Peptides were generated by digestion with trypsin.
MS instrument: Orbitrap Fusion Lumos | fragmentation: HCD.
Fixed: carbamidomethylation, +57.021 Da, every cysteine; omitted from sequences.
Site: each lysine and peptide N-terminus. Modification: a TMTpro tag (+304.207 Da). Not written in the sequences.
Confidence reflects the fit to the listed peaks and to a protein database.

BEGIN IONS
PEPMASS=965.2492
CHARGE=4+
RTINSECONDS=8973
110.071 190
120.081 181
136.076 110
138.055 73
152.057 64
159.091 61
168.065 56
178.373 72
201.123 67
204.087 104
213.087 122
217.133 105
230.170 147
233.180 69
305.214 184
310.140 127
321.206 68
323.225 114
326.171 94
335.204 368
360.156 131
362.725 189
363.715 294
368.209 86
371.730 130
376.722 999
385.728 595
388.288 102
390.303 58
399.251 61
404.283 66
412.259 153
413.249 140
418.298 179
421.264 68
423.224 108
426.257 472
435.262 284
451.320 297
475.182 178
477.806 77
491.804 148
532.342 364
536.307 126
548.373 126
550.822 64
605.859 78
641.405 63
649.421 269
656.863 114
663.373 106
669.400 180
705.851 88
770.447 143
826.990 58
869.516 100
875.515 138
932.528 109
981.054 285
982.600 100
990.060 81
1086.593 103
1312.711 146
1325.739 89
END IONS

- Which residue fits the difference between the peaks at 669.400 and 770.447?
  Gap 101.047: threonine (T), residue mass 101.048.

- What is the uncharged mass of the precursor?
  Result 3856.968 Da; calc: (m/z − 1.00728) × 4.

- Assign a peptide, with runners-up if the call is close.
  INHTVILDDPFDDPPDLLIPDRS(ph)PEPTK, strong, 95%

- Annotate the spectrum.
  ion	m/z
H immonium	110.07
F immonium	120.08
TV internal	201.12
DP internal	213.09
intact tag	305.21
DPP internal	310.14
PDL internal	326.17
b3 2+	335.20
DPF internal	360.16
b4-H2O 2+	376.72
b4 2+	385.73
a1	390.30
b1	418.30
PPDL internal	423.22
b5-H2O 2+	426.26
b5 2+	435.26
y1	451.32
DDPF internal	475.18
b6 2+	491.80
b2	532.34
PPDLL internal	536.31
y7-H3PO4 2+	550.82
b8 2+	605.86
a3	641.41
y3	649.42
y9-H3PO4 2+	656.86
b9 2+	663.37
b3	669.40
y9 2+	705.85
b4	770.45
b5	869.52
y5	875.52
y14-H3PO4 2+	932.53
y15-H3PO4 2+	981.05
b6	982.60
y9-H3PO4	1312.71
b9	1325.74

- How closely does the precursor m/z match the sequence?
  The calculated m/z is 965.2519, so the error is -2.8 ppm.